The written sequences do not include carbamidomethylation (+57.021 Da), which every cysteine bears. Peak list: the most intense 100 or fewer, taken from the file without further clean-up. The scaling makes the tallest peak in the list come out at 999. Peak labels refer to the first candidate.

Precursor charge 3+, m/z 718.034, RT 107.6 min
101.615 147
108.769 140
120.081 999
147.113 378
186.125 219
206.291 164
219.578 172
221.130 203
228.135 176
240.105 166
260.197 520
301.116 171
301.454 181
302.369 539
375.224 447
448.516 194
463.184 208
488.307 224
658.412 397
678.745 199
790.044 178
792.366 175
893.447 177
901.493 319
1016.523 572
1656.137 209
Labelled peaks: 147.113 y1, 260.197 y2, 375.224 y3, 488.307 y4, 658.412 y6, 901.493 y8, 1016.523 y9, 463.184 b4, 228.135 int(LN), 301.116 int(DQG), 120.081 imm. F
Leading candidate: EGFEVTFLNVDDQGLIDLK (confidence 90%)
PTMs: none
Share of listed intensity explained: 59%
Bonds covered: 8 of 18
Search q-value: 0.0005
Taxon: Saccharomyces cerevisiae

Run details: Sample from Saccharomyces cerevisiae. Recorded for this sample: material: isolated mitochondria; extract: digitonin-solubilised protein complexes, blue native gel slice; fraction: gel slice 113. Peptides were generated by digestion with trypsin. The spectra were recorded on Orbitrap Exploris 480.